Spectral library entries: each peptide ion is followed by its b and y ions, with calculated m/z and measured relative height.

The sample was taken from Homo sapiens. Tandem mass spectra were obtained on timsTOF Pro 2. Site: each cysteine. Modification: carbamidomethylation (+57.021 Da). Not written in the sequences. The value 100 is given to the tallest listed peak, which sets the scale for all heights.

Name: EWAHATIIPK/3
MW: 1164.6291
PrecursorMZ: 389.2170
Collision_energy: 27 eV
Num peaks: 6
244.166 100 y2
357.250 18 y3
524.225 26 b4
595.262 18 b5
642.419 22 y6
696.310 13 b6

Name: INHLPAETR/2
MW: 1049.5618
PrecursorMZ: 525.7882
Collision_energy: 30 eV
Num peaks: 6
276.167 44 y2
365.193 42 b3
478.277 33 b4
573.299 100 y5
686.383 16 y6
823.442 42 y7

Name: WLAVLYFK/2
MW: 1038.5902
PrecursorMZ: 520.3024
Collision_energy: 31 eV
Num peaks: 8
294.181 75 y2
300.171 78 b2
371.208 75 b3
457.245 92 y3
570.329 100 y4
669.397 93 y5
740.434 80 y6
853.518 37 y7

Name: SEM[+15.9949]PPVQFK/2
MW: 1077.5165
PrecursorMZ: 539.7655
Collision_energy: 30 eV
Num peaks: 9
217.082 55 b2
294.181 29 y2
364.117 29 b3
422.240 35 y3
521.308 13 y4
558.223 6 b5
618.361 36 y5
715.414 100 y6
862.449 6 y7

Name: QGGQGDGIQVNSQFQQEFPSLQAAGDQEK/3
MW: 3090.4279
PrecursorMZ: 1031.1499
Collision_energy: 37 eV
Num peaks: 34
276.155 14 y2
371.167 24 b4
404.214 24 y3
428.189 23 b5
480.243 25 y9 2+
519.241 22 y4
543.216 25 b6
572.286 100 y11 2+
576.262 27 y5
600.237 33 b7
645.820 84 y12 2+
647.299 40 y6
710.341 27 y13 2+
713.321 31 b8
718.337 54 y7
774.370 30 y14 2+
838.400 28 y15 2+
841.380 5 b9
846.395 36 y8
911.934 37 y16 2+
940.448 33 b10
959.479 6 y9
975.963 25 y17 2+
1019.479 6 y18 2+
1046.511 12 y10
1054.491 15 b11
1076.501 24 y19 2+
1126.035 24 y20 2+
1141.523 23 b12
1143.564 35 y11
1190.064 18 y21 2+
1269.582 16 b13
1290.632 13 y12
1416.650 5 b14

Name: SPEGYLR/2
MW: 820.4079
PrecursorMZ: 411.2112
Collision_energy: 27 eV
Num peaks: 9
288.203 4 y2
314.135 10 b3
371.156 8 b4
451.266 14 y3
508.288 67 y4
534.219 12 b5
637.330 100 y5
647.304 5 b6
734.383 11 y6

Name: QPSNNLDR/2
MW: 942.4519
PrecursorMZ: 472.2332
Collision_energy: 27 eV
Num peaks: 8
290.146 20 y2
403.230 18 y3
427.194 10 b4
517.273 42 y4
631.316 19 y5
718.348 100 y6
769.348 17 b7
815.401 23 y7

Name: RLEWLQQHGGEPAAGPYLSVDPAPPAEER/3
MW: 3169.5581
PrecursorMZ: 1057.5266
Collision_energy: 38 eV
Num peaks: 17
399.235 80 b3
504.241 45 y4
546.291 57 b8 2+
574.802 54 b9 2+
585.314 42 b4
667.834 100 b11 2+
698.347 37 y6
787.397 45 b14 2+
815.908 42 b15 2+
826.457 78 b6
866.437 58 y8
918.960 37 y18 2+
981.464 40 y9
983.481 35 y19 2+
1002.508 35 b18 2+
1046.024 42 b19 2+
1095.558 88 b20 2+

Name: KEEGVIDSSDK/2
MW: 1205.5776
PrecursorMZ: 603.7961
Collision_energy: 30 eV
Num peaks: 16
258.145 31 b2
262.140 74 y2
349.172 21 y3
387.187 45 b3
436.204 100 y4
444.209 58 b4
543.277 76 b5
551.231 69 y5
656.361 25 b6
664.315 61 y6
763.383 49 y7
771.388 23 b7
820.405 20 y8
949.447 43 y9
1060.479 21 b10
1078.490 10 y10

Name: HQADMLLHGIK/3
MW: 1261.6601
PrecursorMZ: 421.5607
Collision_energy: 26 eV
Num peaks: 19
227.642 79 y4 2+
260.197 30 y2
266.125 34 b2
284.184 50 y5 2+
317.218 92 y3
337.162 30 b3
406.247 92 y7 2+
452.189 86 b4
454.277 81 y4
473.732 30 b8 2+
499.279 79 y9 2+
502.243 62 b9 2+
567.361 80 y5
583.229 100 b5
680.445 44 y6
696.313 55 b6
809.397 44 b7
811.486 30 y7
926.513 52 y8

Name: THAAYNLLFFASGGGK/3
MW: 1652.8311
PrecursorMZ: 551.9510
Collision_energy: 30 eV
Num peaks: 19
239.114 28 b2
261.156 19 y3
310.151 22 b3
318.177 29 y4
381.188 33 b4
386.193 29 b7 2+
405.209 58 y5
442.237 18 y9 2+
442.735 40 b8 2+
476.246 64 y6
516.269 13 b9 2+
544.251 28 b5
623.315 57 y7
658.294 100 b6
754.370 22 b15 2+
770.383 54 y8
771.378 56 b7
883.467 6 y9
884.462 25 b8

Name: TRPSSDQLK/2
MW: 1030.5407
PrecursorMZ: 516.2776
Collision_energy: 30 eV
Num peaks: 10
258.156 12 b2
260.197 26 y2
388.255 12 y3
442.241 18 b4
529.273 5 b5
644.300 100 b6
677.346 29 y6
772.358 47 b7
774.399 5 y7
885.442 24 b8

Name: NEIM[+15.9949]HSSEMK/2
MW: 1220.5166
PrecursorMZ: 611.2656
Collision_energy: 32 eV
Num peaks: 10
244.093 100 b2
278.153 33 y2
357.177 13 b3
494.228 26 y4
581.260 16 y5
718.319 28 y6
815.335 8 b7
865.354 15 y7
944.378 28 b8
978.438 13 y8

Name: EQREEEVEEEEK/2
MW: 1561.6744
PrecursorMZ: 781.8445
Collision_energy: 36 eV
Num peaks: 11
258.108 100 b2
276.155 85 y2
534.241 47 y4
663.283 44 y5
672.295 84 b5
762.352 20 y6
801.337 18 b6
891.394 18 y7
900.406 44 b7
1029.448 18 b8
1287.534 51 b10